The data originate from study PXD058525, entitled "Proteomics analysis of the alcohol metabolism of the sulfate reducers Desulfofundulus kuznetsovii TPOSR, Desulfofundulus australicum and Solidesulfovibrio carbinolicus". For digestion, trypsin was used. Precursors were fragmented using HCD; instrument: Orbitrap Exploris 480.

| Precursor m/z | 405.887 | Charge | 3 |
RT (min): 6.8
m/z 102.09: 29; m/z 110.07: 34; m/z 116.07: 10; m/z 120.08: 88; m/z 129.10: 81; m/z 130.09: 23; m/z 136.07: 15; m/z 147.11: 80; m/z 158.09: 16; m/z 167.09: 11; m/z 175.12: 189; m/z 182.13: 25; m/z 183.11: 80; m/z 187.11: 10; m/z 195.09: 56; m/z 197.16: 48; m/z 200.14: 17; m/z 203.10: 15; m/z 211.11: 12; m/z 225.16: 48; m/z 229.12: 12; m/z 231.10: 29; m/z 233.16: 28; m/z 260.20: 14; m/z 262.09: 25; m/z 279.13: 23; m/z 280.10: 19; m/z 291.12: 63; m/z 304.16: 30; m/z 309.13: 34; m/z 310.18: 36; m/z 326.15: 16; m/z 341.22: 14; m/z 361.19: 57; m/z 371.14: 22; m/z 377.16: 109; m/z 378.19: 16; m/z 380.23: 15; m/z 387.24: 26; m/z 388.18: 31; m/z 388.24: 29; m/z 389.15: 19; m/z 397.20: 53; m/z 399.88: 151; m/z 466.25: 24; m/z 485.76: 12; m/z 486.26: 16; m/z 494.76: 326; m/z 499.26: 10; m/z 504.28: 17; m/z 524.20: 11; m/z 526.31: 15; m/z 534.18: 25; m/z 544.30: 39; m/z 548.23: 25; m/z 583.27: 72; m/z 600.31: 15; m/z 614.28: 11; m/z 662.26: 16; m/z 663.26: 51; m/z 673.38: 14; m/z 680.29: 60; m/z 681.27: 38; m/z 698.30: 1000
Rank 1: QVGGDRVEVTR
Reliability: 0.99
Modified residues: none; Monoisotopic mass: 1214.6367 Da; Intensity explained: 23%; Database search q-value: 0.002; Stretches of unproven order: G4-D5, R6-V7, E8-T10
Labelled peaks: y1-NH3 = 158.09, y1 = 175.12, a2 = 200.14, b2-NH3 = 211.11, y6++ = 380.23, parent-H2O+++ = 399.88, y8++ = 466.25, y9-H2O++ = 485.76, y9-NH3++ = 486.26, y9++ = 494.76, y4 = 504.28, y10++ = 544.30